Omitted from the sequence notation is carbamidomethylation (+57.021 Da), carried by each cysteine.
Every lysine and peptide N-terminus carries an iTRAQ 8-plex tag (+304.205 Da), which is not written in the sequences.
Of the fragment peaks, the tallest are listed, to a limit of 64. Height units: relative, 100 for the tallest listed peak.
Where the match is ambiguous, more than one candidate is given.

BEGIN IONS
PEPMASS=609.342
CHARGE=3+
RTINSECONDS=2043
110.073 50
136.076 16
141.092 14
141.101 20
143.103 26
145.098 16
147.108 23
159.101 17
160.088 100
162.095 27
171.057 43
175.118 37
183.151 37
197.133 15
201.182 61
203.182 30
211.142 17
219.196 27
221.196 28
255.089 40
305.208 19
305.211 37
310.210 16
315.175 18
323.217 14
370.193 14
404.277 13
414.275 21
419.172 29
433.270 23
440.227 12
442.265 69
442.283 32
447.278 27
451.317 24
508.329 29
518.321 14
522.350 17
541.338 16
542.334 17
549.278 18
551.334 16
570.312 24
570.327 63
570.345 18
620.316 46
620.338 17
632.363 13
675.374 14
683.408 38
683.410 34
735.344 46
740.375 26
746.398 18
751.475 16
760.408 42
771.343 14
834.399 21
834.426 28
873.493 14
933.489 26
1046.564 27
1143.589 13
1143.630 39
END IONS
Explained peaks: 175.118 is y1; 549.278 is y4; 620.316 is y5; 735.344 is y6; 933.489 is y8; 1046.564 is y9; 1143.630 is y10; 442.265 is b1; 570.327 is b2; 683.410 is b3; 447.278 is b5++; 419.172 is y3-NH3; 620.338 is y11-NH3++; 414.275 is a1; 542.334 is a2; 310.210 is PLV internal; 110.073 is imm. H; 305.211 is cleaved tag
Possible peptides:
  HQLPLVVDAICTR [0.99]
Modified residues: only the fixed ones
Protein match: Rabankyrin-5 (Ankfy1, Q810B6)
Protein's organism: Mus musculus

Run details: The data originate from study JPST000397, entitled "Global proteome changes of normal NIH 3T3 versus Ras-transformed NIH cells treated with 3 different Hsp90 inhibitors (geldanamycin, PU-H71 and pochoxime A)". Organism of origin: Mus musculus. Sample conditions: material: cultured fibroblast cells; time: 24 h treatment; medium: DMEM with 10% fetal bovine serum; mixed in run: normal NIH-3T3 and Ras-transformed NIH-3T3 cells treated with vehicle (DMSO), geldanamycin, PU-H71 or pochoxime A. The digest was prepared with trypsin. The peptides were measured on TripleTOF 5600.